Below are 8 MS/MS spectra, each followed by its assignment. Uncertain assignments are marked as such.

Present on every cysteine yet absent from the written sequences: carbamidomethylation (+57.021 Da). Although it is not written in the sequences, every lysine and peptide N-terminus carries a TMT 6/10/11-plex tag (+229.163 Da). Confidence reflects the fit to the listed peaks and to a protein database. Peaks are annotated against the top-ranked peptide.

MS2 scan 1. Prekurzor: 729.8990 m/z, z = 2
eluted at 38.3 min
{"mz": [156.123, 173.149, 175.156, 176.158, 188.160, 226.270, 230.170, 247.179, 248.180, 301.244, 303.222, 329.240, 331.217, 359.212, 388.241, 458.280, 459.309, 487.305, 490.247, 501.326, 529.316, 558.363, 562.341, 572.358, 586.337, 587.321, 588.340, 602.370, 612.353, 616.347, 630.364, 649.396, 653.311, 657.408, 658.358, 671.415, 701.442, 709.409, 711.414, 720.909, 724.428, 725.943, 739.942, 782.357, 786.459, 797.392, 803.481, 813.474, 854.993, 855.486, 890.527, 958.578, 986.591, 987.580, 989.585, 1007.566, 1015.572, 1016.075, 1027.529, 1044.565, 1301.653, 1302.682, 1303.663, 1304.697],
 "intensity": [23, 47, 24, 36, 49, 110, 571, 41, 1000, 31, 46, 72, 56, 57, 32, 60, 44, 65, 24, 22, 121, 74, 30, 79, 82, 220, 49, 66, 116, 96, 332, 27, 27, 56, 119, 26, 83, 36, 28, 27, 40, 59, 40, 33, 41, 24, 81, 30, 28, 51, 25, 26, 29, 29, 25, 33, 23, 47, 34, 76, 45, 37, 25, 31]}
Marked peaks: whole tag at 230.17 | b2 at 490.25 | b3 at 653.31 | b4 at 782.36
Call: MEYETLSK, probability 45%

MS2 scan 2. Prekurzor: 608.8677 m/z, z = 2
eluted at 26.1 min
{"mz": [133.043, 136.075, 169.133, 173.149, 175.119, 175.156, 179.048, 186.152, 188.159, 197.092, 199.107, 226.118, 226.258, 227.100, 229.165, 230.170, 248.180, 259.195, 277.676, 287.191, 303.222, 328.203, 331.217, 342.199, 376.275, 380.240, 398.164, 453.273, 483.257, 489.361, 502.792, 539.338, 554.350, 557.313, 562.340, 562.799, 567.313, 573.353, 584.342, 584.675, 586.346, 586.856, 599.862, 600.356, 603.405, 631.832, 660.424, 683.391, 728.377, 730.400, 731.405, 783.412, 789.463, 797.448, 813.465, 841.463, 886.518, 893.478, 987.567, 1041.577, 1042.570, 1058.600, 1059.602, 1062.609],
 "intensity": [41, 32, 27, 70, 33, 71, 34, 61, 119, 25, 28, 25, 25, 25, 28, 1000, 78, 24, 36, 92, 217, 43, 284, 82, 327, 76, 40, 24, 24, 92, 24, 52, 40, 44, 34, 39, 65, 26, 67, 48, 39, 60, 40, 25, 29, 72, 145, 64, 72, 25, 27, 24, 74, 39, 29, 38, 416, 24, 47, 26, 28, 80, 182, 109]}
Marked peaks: whole tag at 230.17 | a1 at 303.22 | b1 at 331.22 | y1 at 376.28 | int(PEGN) at 398.16 | y2 at 489.36 | b3 at 557.31 | parent-H2O++ at 599.86 | parent-NH3++ at 600.36 | y3 at 603.41 | y4 at 660.42 | b5 at 728.38 | y5 at 789.46 | a6 at 813.47 | b6 at 841.46 | y6 at 886.52
Call: TPEGNIK, probability 99%
Protein match: Phospholipid-transporting ATPase IC (ATP8B1, O43520); Protein positions: 609-615; Order not shown by the fragments: none

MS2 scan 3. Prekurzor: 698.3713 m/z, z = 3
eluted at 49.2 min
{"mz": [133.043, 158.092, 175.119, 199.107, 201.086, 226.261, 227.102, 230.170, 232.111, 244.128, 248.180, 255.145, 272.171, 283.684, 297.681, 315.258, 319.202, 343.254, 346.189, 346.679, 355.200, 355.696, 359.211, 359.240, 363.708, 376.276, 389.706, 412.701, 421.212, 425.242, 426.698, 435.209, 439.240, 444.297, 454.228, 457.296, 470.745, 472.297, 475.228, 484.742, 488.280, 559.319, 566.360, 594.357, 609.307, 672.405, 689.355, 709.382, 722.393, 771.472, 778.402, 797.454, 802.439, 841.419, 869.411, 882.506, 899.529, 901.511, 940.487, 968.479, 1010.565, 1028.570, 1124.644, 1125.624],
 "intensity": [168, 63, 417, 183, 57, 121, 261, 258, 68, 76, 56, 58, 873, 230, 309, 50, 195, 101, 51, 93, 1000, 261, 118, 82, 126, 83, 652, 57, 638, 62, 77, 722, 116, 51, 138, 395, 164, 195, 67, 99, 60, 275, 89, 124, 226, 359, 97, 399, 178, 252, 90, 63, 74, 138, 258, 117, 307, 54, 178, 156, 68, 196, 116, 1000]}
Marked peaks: imm(C(cam)) at 133.04 | y1-NH3 at 158.09 | y1 at 175.12 | int(PE-CO) at 199.11 | int(AE) at 201.09 | int(PE) at 227.10 | whole tag at 230.17 | b3++ at 297.68 | a1 at 315.26 | b1 at 343.25 | b4-H2O++ at 346.19 | b4-NH3++ at 346.68 | y3 at 359.24 | b5-NH3++ at 426.70 | b5++ at 435.21 | int(VPEQ) at 454.23 | b2 at 457.30 | b6++ at 484.74 | y4 at 488.28 | y5 at 559.32 | a3 at 566.36 | b3 at 594.36 | y6 at 672.41 | b4 at 709.38 | y7 at 771.47 | a5 at 841.42 | b5 at 869.41 | y8-NH3 at 882.51 | y8 at 899.53 | a6 at 940.49 | b6 at 968.48 | y9-H2O at 1010.57 | y9 at 1028.57 | y10 at 1125.62
Call: INHDCVPEQVIAEAIR, probability 99%
Protein match: Phosphatidylinositol 4,5-bisphosphate 3-kinase catalytic subunit alpha isoform (PIK3CA, P42336); Protein positions: 211-226; Order not shown by the fragments: A14-I15

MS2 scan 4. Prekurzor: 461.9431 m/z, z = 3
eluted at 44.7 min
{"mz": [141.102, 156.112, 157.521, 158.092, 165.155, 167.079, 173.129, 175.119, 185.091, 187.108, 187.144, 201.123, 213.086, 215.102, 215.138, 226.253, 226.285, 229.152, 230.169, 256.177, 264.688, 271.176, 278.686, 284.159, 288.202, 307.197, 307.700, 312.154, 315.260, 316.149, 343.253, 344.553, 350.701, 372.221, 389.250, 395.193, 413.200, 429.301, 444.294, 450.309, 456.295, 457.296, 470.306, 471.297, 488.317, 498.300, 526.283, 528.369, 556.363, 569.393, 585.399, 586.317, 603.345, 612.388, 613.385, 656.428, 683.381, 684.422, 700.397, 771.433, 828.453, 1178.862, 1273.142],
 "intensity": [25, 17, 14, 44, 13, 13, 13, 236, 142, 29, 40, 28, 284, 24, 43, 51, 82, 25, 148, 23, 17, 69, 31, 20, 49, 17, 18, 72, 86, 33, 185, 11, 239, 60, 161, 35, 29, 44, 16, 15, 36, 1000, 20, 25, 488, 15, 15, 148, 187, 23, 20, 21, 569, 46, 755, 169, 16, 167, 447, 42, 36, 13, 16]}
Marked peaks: y1-NH3 at 158.09 | int(VT-CO) at 173.13 | y1 at 175.12 | int(PD-CO) at 185.09 | int(DV-CO) at 187.11 | int(TL-CO) at 187.14 | int(VT) at 201.12 | int(PD) at 213.09 | int(DV) at 215.10 | int(TL) at 215.14 | whole tag at 230.17 | y2-NH3 at 271.18 | y2 at 288.20 | int(PDV) at 312.15 | a1 at 315.26 | int(DVT) at 316.15 | b1 at 343.25 | y6++ at 350.70 | y3-NH3 at 372.22 | y3 at 389.25 | int(PDVT) at 413.20 | a2 at 429.30 | b2 at 457.30 | y4-H2O at 470.31 | y4 at 488.32 | int(PDVTL) at 526.28 | a3 at 528.37 | b3 at 556.36 | y5-NH3 at 586.32 | y5 at 603.35 | b4 at 613.39 | a5 at 656.43 | b5 at 684.42 | y6 at 700.40 | y7 at 771.43 | y8 at 828.45
Call: LNVGAPDVTLR, probability 99%
Protein match: Neuroblast differentiation-associated protein AHNAK (AHNAK, Q09666); Protein positions: 5356-5366; Order not shown by the fragments: none

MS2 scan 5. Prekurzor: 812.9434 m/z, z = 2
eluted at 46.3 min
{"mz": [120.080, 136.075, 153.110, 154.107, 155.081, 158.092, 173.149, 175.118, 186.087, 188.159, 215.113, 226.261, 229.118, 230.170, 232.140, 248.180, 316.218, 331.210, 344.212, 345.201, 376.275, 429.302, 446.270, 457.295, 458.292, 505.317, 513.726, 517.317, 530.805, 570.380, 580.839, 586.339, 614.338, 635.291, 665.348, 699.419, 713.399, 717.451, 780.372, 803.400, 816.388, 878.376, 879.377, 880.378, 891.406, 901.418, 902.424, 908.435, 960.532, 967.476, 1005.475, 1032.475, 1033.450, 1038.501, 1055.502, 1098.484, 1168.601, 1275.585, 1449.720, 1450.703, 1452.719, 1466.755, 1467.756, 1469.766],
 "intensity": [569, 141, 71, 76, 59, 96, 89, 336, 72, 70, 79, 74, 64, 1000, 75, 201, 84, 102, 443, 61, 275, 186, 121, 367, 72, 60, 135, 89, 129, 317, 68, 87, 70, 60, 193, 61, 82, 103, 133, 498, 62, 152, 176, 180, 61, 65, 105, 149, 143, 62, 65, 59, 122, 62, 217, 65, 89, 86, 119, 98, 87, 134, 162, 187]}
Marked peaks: imm(F) at 120.08 | whole tag at 230.17 | a1 at 316.22 | b1 at 344.21 | y1 at 376.28 | a2 at 429.30 | b2 at 457.30 | y2 at 505.32 | b3 at 570.38 | y3 at 665.35 | b4 at 717.45 | y4 at 780.37 | y5-NH3 at 891.41 | y5 at 908.44 | b6 at 960.53 | y6 at 1055.50
Call: NLLFQDCEK, probability 99%
Protein match: Cytoskeleton-associated protein 2 (CKAP2, Q8WWK9); Protein positions: 556-564; Order not shown by the fragments: none

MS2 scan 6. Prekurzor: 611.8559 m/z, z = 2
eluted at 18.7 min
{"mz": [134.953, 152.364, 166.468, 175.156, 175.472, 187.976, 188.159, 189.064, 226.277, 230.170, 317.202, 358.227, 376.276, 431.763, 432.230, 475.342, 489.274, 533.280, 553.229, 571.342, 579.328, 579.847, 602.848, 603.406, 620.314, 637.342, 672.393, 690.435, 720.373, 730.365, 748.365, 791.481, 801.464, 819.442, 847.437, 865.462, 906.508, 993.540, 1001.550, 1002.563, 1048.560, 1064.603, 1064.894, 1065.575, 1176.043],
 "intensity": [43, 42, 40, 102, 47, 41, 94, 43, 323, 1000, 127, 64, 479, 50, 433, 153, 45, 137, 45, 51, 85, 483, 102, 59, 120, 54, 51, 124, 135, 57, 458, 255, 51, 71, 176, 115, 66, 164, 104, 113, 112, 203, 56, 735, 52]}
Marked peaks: whole tag at 230.17 | b1 at 317.20 | y1 at 376.28 | b2 at 432.23 | y2 at 475.34 | b3 at 533.28 | parent-H2O++ at 602.85 | y3 at 603.41 | b4 at 620.31 | y4 at 690.44 | a5 at 720.37 | b5-H2O at 730.37 | b5 at 748.37 | y5 at 791.48 | a6 at 819.44 | b6 at 847.44 | y6 at 906.51
Call: SDTSQVK, probability 99%
Protein match: Cation-independent mannose-6-phosphate receptor (IGF2R, P11717); Protein positions: 387-393; Order not shown by the fragments: none

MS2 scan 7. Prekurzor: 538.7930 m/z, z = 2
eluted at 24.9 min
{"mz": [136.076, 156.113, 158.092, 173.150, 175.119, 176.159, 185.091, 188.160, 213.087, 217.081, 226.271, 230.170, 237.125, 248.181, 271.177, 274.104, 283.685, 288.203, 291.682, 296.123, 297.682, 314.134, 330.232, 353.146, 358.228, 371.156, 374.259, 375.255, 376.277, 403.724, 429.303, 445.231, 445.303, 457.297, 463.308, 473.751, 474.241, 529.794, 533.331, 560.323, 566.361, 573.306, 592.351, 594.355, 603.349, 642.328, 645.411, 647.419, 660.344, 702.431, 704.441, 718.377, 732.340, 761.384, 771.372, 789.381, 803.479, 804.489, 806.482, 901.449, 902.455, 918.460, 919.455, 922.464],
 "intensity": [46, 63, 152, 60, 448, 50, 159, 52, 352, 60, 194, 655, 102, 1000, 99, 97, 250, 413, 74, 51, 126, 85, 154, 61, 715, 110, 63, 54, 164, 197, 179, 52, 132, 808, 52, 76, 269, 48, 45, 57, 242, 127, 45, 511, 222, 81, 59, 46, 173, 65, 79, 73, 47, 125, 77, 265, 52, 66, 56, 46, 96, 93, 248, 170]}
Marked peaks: y1-NH3 at 158.09 | y1 at 175.12 | whole tag at 230.17 | y2-NH3 at 271.18 | y2 at 288.20 | b2 at 474.24 | parent-H2O++ at 529.79 | b3 at 573.31 | y5 at 603.35 | b4-H2O at 642.33 | b4 at 660.34 | y6 at 718.38 | a5 at 761.38 | b5-H2O at 771.37 | b5 at 789.38 | b6 at 902.46
Call: EDVSELR, probability 99%
Protein match: Mediator of RNA polymerase II transcription subunit 28 (MED28, Q9H204); Protein positions: 113-119; Order not shown by the fragments: none

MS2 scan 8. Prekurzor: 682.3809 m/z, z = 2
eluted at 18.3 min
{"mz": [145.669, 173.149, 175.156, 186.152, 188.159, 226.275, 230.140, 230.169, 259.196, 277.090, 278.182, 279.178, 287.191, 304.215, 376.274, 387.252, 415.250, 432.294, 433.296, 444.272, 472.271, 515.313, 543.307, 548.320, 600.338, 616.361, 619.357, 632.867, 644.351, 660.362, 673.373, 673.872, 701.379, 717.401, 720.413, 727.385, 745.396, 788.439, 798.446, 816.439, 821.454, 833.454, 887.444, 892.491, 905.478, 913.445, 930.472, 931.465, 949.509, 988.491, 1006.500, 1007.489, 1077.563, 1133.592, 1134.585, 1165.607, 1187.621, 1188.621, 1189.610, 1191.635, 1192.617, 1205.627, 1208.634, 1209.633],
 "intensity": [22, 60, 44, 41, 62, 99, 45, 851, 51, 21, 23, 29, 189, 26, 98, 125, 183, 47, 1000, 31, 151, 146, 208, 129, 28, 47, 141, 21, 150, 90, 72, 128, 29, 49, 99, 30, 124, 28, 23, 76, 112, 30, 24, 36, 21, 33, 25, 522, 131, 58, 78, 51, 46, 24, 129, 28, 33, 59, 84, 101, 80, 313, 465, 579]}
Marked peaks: whole tag at 230.17 | a1 at 259.20 | b1 at 287.19 | y1 at 376.27 | a2 at 387.25 | b2 at 415.25 | y2 at 433.30 | a3 at 444.27 | b3 at 472.27 | a4 at 515.31 | b4 at 543.31 | y3 at 548.32 | a5 at 616.36 | y4 at 619.36 | b5 at 644.35 | parent-H2O++ at 673.37 | parent-NH3++ at 673.87 | y5 at 720.41 | b6-H2O at 727.39 | b6 at 745.40 | a7 at 788.44 | b7 at 816.44 | y6 at 821.45 | y7 at 892.49 | b8-H2O at 913.45 | b8 at 931.47 | y8 at 949.51 | b9 at 988.49 | y9 at 1077.56
Call: GQGATTADGK, probability 99%
Protein match: Transcription initiation factor TFIID subunit 6 (TAF6, P49848); Protein positions: 182-191; Order not shown by the fragments: none

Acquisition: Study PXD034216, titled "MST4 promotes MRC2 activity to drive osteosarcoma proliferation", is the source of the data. Species: Homo sapiens. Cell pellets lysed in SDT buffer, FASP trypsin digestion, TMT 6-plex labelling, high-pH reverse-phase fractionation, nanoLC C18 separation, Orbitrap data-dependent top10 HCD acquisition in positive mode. Sample conditions: strain: SaOS-2; material: osteosarcoma cells; tmt mix: MST4 overexpression and empty vector control, three replicates each. Peptides were generated by digestion with trypsin. How were the spectra acquired? On Orbitrap Fusion, using HCD.